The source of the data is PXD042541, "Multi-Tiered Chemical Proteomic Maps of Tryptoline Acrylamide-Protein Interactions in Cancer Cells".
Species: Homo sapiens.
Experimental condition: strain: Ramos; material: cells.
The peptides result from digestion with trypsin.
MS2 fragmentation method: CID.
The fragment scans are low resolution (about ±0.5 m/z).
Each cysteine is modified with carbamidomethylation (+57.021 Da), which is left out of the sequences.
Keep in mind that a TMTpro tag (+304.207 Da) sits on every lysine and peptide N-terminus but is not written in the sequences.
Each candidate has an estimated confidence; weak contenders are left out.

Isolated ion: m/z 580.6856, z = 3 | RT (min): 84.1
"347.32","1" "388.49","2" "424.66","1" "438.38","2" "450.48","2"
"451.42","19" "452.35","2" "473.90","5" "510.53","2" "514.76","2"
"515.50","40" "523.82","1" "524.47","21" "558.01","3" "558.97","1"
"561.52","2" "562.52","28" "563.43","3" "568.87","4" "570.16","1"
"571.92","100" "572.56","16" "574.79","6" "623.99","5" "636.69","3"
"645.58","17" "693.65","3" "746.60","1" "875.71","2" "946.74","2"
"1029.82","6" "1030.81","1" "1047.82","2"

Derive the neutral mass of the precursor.
Applying (m/z − 1.00728) × 3 yields 1739.035 Da.

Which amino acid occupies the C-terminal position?
That is lysine (K).

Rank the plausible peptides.
IQSLEATIEK (prob. 0.99)

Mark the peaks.
- 438.38: b5²⁺
- 451.42: y1
- 452.35: y1+i
- 473.90: b6²⁺
- 515.50: b7-H2O²⁺
- 524.47: b7²⁺
- 562.52: y2-H2O
- 563.43: y2-H2O+i
- 571.92: b8-H2O²⁺
- 574.79: prec-H2O³⁺
- 636.69: b9-H2O²⁺
- 645.58: b9²⁺
- 693.65: y3
- 875.71: b5
- 946.74: b6
- 1029.82: b7-H2O
- 1030.81: b7-H2O+i